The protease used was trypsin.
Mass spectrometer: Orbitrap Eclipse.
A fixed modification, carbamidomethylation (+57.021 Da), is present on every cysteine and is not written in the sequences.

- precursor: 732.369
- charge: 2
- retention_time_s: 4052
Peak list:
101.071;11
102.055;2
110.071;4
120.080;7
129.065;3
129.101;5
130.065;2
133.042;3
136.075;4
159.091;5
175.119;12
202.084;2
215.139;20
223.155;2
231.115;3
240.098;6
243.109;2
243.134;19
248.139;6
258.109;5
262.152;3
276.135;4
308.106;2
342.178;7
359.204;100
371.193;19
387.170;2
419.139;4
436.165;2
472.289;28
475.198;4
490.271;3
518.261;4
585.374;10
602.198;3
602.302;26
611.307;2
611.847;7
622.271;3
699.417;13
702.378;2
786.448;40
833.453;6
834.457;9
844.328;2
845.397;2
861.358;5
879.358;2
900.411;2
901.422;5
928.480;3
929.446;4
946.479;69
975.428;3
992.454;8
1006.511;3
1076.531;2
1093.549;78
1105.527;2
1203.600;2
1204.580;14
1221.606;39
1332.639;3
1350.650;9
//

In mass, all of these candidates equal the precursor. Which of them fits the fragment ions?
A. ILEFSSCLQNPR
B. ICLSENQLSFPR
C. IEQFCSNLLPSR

The peptide is IEQFCSNLLPSR (C).

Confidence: high
Marked peaks:
359.204: y3
1093.549: y9
946.479: y8
786.448: y7
1221.606: y10
472.289: y4
602.302: y10-H2O²⁺
215.139: a2
243.134: b2
371.193: b3
1204.580: y10-NH3
699.417: y6
175.119: y1
101.071: Imm-Q
585.374: y5
1350.650: y11
992.454: b8
120.080: Imm-F
342.178: y3-NH3
248.139: internal QF-CO
240.098: internal EQ-H2O
258.109: internal EQ
861.358: b7-H2O
518.261: b4
276.135: internal QF
475.198: internal CSNL
929.446: y8-NH3
133.042: Imm-C(cam)
1332.639: y11-H2O
262.152: y2
490.271: a4
975.428: b8-NH3
102.055: Imm-E
1203.600: y10-H2O
611.307: y10²⁺
1076.531: y9-NH3
436.165: internal QFC
308.106: internal FC
1105.527: b9
202.084: internal SN